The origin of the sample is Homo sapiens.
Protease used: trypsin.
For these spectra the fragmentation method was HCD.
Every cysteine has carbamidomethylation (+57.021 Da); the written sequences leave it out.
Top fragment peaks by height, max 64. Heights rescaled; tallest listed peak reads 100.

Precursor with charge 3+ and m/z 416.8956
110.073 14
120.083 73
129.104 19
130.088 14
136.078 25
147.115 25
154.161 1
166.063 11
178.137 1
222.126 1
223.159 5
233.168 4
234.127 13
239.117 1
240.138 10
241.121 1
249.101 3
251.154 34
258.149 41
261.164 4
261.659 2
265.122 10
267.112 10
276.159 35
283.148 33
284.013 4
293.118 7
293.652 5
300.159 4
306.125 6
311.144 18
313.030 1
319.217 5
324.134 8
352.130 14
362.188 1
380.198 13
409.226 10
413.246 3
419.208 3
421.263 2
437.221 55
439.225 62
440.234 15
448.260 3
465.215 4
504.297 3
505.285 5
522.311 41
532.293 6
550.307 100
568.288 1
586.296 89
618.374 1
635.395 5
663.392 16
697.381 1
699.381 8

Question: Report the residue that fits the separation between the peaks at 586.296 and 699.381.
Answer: Here the gap is 113.085, a match for leucine or isoleucine (L/I) with its residue mass of 113.084.

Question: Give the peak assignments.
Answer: b(5) 550.31, y(4) 586.30, F immonium 120.08, y(3) 439.23, b(4) 437.22, a(5) 522.31, y(2)-H2O 258.15, y(2) 276.16, b(2) 251.15, int(FY-CO) 283.15, y(1) 147.12, Y immonium 136.08, y(1)-H2O 129.10, int(FY) 311.14, b(6) 663.39, H immonium 110.07, y(1)-NH3 130.09, b(3) 380.20, int(HQ[+0.9840]) 267.11, a(4) 409.23, int(YE-CO) 265.12, y(5) 699.38, int(HQ[+0.9840]G) 324.13, int(YE) 293.12, b(5)-H2O 532.29, a(6) 635.40, y(4)++ 293.65, a(2) 223.16, int(IF-CO) 233.17, int(Q[+0.9840]GL) 300.16, int(IF) 261.16, int(Q[+0.9840]GLI) 413.25, b(4)-H2O 419.21, y(4)-H2O 568.29, b(3)-H2O 362.19, int(HQ[+0.9840]-CO) 239.12

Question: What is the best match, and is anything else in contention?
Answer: IHQ[+0.9840]GLIFYEK 0.99